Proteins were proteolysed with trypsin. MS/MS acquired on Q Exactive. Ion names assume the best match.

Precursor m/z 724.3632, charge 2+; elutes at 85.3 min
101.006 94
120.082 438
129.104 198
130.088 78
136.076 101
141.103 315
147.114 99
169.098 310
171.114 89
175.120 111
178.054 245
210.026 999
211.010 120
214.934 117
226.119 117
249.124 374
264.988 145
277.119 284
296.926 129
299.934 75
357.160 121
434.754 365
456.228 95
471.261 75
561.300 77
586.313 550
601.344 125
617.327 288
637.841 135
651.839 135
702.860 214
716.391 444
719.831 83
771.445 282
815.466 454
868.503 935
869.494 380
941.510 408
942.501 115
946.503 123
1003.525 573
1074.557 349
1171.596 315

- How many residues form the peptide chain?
  The peptide is 14 residues long.

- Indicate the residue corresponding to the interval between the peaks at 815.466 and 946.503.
  The observed gap, 131.037, agrees with the residue mass of methionine (M), 131.040.

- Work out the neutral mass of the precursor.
  1446.712 Da, the result of (m/z minus 1.00728) times 2.

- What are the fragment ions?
  147.114 (y(1)), 617.327 (y(6)), 716.391 (y(7)), 815.466 (y(8)), 946.503 (y(9)), 1003.525 (y(10)), 1074.557 (y(11)), 1171.596 (y(12)), 586.313 (y(12)^2), 277.119 (b(2)), 129.104 (y(1)-18), 130.088 (y(1)-17), 249.124 (a(2)), 226.119 (internal PAG), 357.160 (internal PAGM), 456.228 (internal PAGMV), 120.082 (F immonium)

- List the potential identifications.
  - FEPAGMVVGNDAIK (99%)